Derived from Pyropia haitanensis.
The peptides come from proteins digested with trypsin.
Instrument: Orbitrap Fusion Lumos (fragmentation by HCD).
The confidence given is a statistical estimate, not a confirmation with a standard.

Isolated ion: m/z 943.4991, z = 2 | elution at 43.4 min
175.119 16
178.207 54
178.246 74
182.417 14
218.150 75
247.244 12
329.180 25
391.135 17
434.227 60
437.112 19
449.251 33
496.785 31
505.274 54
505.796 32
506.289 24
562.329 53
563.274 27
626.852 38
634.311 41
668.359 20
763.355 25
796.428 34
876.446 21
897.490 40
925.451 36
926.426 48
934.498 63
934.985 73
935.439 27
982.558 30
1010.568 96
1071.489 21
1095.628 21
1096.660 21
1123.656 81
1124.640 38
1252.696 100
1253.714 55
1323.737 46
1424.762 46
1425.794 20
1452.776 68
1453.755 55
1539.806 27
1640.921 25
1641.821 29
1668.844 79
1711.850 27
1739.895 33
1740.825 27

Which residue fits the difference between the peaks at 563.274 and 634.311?
Gap of 71.037 observed, consistent with residue mass 71.037 for alanine (A).

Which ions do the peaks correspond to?
y2 +AK at 218.150 | y4 +SE at 434.227 | y5 +E at 563.274 | y6 +A at 634.311 | y7 +E at 763.355 | y8 +L at 876.446 | b7 at 796.428 | b8 +T at 897.490 | b8++ at 449.251 | b9 +L at 1010.568 | b9++ at 505.796 | b10 +L at 1123.656 | b10++ at 562.329 | b11 +E at 1252.696 | b11++ at 626.852 | b12 +A at 1323.737 | b13 +E at 1452.776 | b14 +S at 1539.806 | b15 +E at 1668.844 | b16 +A at 1739.895 | y3-H2O at 329.180 | b9-H2O++ at 496.785 | prec-H2O++ at 934.498 | prec-NH3++ at 934.985

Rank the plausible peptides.
  RPAETIQTLLEAESEAK, 0.99

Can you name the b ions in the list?
b7, b8, b9, b10, b11, b12, b13, b14, b15 and b16.

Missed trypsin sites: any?
No, none.